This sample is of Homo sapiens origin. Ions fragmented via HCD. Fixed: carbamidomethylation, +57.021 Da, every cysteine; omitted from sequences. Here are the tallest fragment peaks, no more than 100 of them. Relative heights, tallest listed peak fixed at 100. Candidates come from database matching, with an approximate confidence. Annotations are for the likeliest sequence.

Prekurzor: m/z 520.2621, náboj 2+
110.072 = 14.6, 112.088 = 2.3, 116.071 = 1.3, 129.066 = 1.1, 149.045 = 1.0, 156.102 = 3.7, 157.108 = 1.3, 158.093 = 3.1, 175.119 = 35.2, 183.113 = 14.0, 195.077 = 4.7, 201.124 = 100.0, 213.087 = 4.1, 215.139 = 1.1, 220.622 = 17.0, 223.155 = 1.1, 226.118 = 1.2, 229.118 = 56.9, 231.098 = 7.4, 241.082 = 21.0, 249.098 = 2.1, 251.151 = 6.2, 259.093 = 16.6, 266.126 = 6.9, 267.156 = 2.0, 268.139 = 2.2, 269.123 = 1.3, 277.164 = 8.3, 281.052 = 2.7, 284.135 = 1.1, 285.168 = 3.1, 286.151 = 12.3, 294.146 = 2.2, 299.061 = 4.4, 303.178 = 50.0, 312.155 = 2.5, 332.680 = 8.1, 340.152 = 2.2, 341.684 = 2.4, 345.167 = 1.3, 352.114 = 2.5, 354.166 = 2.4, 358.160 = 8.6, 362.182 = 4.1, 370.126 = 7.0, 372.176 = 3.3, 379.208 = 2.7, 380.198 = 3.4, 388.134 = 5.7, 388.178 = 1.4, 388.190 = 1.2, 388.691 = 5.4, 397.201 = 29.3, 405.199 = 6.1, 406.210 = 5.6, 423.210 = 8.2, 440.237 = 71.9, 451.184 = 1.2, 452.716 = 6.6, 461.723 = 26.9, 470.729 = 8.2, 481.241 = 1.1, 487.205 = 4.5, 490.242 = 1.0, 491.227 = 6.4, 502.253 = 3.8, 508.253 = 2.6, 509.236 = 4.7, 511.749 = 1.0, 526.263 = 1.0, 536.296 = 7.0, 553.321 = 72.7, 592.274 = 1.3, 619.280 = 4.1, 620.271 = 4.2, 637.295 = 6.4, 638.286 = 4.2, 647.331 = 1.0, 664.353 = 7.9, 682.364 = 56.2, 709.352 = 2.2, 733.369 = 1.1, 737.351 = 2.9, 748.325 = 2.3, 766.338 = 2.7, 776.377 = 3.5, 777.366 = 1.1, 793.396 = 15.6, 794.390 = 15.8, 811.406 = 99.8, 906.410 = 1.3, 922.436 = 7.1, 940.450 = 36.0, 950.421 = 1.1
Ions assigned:
175.119 y1
303.178 y2
440.237 y3
553.321 y4
277.164 y4(2+)
682.364 y5
341.684 y5(2+)
811.406 y6
406.210 y6(2+)
940.450 y7
470.729 y7(2+)
229.118 b2
358.160 b3
487.205 b4
737.351 b6
157.108 y1-H2O
158.093 y1-NH3
285.168 y2-H2O
286.151 y2-NH3
423.210 y3-NH3
536.296 y4-NH3
664.353 y5-H2O
332.680 y5-H2O(2+)
793.396 y6-H2O
397.201 y6-H2O(2+)
922.436 y7-H2O
461.723 y7-H2O(2+)
340.152 b3-H2O
201.124 a2
709.352 a6
511.749 precursor-NH3(2+)
223.155 internal-LH-CO
231.098 internal-EE-CO
241.082 internal-EE-H2O
251.151 internal-LH
259.093 internal-EE
266.126 internal-HQ
354.166 internal-EEL-H2O
370.126 internal-EEE-H2O
372.176 internal-EEL
379.208 internal-LHQ
388.134 internal-EEE
508.253 internal-ELHQ
509.236 internal-EELH
110.072 H immonium
112.088 R-NH3 immonium
Suggested sequence: VEEELHQR, very high, 99%
PTMs: none
Elemental formula: C43H70N14O16
Theoretical neutral mass: 1038.5094 Da
Mass error: +0.2 ppm
Intensity explained: 84%
Cleavages seen: 7 of 7
From protein: Mitogen-activated protein kinase kinase kinase kinase 3 (MAP4K3, Q8IVH8)
Precursor neutral mass: 1038.510 Da